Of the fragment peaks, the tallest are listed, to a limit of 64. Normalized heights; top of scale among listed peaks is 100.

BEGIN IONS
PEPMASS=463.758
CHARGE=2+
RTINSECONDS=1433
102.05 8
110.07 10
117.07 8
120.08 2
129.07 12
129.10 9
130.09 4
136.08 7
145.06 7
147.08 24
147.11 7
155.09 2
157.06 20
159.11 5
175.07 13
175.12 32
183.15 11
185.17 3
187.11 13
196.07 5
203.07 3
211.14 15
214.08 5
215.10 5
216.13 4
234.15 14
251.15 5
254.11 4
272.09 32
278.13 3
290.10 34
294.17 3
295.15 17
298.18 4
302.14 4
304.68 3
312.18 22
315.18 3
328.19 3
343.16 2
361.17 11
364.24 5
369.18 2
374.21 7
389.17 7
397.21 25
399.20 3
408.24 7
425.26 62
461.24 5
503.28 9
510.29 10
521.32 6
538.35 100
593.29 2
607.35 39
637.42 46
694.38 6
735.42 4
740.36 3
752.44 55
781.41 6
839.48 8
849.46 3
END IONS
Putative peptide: SSDVIIHR
P(correct): 99%
Next best: nothing close
Calculated mass: 925.4981 Da
Bonds covered: 7 of 7
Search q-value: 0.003
From protein: PHD and RING finger domain-containing protein 1 (PHRF1, Q9P1Y6)
Position in protein: 520-527
Organism: Homo sapiens
Precursor neutral mass: 925.501 Da
Stretches of unproven order: none
Marked peaks: 110.07 [imm. H]; 147.08 [a2]; 157.06 [b2-18]; 175.07 [b2]; 175.12 [y1]; 187.11 [internal DV-28]; 203.07 [internal SD]; 215.10 [internal DV]; 251.15 [internal IH]; 272.09 [b3-18]; 290.10 [b3]; 294.17 [y2-18]; 295.15 [y2-17]; 302.14 [internal SDV]; 312.18 [y2]; 328.19 [internal DVI]; 361.17 [a4]; 364.24 [internal IIH]; 389.17 [b4]; 408.24 [y3-17]; 425.26 [y3]; 521.32 [y4-17]; 538.35 [y4]; 637.42 [y5]; 735.42 [y6-17]; 752.44 [y6]; 839.48 [y7]

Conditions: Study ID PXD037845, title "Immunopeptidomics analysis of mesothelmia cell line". Sampled organism(s): Homo sapiens. Note that the peptides were measured with no protease digestion. Acquired on Orbitrap Fusion.